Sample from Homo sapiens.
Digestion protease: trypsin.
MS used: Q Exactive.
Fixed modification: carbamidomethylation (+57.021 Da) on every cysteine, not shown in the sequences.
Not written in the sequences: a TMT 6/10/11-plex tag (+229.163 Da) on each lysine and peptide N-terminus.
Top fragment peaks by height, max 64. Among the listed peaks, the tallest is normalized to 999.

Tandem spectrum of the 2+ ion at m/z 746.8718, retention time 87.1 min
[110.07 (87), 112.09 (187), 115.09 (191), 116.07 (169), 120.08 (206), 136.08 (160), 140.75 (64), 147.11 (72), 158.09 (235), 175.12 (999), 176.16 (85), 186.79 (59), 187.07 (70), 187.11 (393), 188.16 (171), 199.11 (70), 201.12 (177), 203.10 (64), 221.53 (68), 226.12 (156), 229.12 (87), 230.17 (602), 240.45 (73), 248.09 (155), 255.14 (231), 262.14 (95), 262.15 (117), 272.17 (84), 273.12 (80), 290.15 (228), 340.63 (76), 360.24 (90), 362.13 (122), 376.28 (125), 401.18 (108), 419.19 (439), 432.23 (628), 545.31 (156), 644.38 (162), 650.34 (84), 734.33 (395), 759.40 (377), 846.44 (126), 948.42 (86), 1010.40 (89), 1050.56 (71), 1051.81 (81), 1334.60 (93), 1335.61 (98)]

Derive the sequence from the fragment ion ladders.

A neutral mass of 1491.729 Da follows from the precursor at m/z 746.8718 with charge 2+.

y series, read from the C-terminus, beginning at water plus a proton (19.018):
y1 175.12: +156.10 = R
y2 290.15: +115.03 = D
y3 419.19: +129.04 = E
y? 734.33: +315.14 = a gap that may be E + W (this step gives no order)
y? 948.42: +214.09 = a gap that may be D + V (this step gives no order)
Beyond the last y ion, up to the whole peptide (MH+): 544.32 = a gap, not read here

The b-ion series, read from the N-terminus, with a start of 1.007 (one proton):
b2 432.23: +431.22 = a gap that may be A + M, or D + S, after taking off the terminal +229.16 (this step gives no order)
b3 545.31: +113.08 = L/I
b4 644.38: +99.07 = V
b5 759.40: +115.02 = D
b6 846.44: +87.04 = S

Joining the ladders at b 846.44 and y 419.19: 228.11 = a gap that may be D + L/I, or E + V (this step gives no order)

The steps fix [431.22 Da]LVDS[228.11 Da]EDR, where a mass stands for residues that they leave open. Read L as L or I.

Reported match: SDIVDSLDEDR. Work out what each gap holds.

[TMT6plex]-SD accounts for the 431.22 gap (calc. 431.222).
LD accounts for the 228.11 gap (calc. 228.111).
Calculated mass 1491.726 Da; observed 1491.729 Da.

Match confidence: firm
What each peak is: 175.12 y1; 290.15 y2; 419.19 y3; 734.33 y6; 948.42 y8; 432.23 b2; 545.31 b3; 644.38 b4; 759.40 b5; 846.44 b6; 158.09 y1-NH3; 273.12 y2-NH3; 401.18 y3-H2O; 201.12 internal SL; 229.12 internal DI; 112.09 imm(R-NH3); 230.17 tag ion